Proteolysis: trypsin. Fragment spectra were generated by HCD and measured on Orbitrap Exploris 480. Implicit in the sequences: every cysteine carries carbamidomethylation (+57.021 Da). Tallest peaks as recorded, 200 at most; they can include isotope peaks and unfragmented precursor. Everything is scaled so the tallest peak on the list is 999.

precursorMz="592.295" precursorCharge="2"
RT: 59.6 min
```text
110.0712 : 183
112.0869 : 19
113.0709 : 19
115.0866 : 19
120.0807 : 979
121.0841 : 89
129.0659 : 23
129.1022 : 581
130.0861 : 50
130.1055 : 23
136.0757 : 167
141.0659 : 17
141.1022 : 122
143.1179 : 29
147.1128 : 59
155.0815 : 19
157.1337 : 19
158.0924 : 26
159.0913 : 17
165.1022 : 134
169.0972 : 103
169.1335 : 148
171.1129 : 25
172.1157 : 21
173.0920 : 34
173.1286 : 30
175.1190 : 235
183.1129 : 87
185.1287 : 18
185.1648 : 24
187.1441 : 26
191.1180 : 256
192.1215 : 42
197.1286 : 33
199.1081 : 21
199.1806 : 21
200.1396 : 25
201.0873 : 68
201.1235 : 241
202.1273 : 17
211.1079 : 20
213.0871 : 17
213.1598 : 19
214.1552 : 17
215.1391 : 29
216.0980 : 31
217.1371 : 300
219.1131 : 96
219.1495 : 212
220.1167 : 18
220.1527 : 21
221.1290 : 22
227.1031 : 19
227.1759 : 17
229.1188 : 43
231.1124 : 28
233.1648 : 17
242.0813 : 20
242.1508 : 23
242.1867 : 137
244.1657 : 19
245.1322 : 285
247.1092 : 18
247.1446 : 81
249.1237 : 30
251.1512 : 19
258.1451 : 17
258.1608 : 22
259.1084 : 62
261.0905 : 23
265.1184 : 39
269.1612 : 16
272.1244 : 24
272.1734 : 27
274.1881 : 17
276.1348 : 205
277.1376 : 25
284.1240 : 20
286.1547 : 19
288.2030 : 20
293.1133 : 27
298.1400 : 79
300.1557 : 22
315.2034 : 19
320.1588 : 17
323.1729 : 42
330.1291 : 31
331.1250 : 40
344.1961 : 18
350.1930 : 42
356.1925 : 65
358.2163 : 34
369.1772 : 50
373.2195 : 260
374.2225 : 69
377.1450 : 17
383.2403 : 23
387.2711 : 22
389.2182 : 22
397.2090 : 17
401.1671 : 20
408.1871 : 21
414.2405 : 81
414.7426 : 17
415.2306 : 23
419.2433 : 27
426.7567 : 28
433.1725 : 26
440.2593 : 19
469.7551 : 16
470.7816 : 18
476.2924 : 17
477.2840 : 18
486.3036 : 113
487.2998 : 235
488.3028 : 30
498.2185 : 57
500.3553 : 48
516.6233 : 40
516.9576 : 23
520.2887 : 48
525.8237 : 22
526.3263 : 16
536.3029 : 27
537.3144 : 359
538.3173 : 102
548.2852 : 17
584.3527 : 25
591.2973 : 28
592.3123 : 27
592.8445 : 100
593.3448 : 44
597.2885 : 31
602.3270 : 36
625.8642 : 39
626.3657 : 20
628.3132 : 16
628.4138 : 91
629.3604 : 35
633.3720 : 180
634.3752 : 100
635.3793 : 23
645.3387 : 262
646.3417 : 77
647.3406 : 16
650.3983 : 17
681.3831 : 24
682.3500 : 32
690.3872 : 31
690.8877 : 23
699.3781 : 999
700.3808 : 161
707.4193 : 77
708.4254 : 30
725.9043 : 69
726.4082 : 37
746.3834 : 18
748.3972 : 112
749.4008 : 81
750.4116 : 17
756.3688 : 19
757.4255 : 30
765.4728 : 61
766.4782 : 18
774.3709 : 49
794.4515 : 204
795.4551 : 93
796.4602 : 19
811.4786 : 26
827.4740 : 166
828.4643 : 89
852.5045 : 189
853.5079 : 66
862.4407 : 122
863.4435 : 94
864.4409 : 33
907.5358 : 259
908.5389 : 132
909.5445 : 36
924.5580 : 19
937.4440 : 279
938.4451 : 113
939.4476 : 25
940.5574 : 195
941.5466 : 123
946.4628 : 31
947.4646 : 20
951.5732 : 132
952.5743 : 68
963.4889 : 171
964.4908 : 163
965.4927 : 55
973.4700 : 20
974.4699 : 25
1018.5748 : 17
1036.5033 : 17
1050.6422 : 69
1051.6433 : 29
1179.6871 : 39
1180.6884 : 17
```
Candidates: {"FVYEPEMLR": 0.98}
Mods: none
Elemental formula: C55H82N12O15S
Monoisotopic mass: 1182.5743 Da
Matched intensity: 19%
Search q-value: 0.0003
Neutral mass: 1182.575 Da
Order not shown by the fragments: Y3-E4
Fragment matches:
112.09 → immonium R-NH3
120.08 → immonium F
121.08 → immonium F M+1
136.08 → immonium Y
158.09 → y1-NH3+
175.12 → y1+
219.15 → a2+
220.15 → a2+ M+1
247.14 → b2+
288.20 → y2+
323.17 → y5++
419.24 → y3+
548.29 → y4+
628.31 → y5-NH3+
645.34 → y5+
646.34 → y5+ M+1
647.34 → y5+ M+2
756.37 → y6-H2O+
937.44 → y7+
938.45 → y7+ M+1
939.45 → y7+ M+2
1036.50 → y8+
Another precursor seems to contribute: AFTNDFLPTR/2 at m/z 591.30, with b2+ 219.11, b3+ 320.16, y3+ 373.22, y4+ 486.30, y5+ 633.37, y6+ 748.40, y7+ 862.44, y8+ 963.49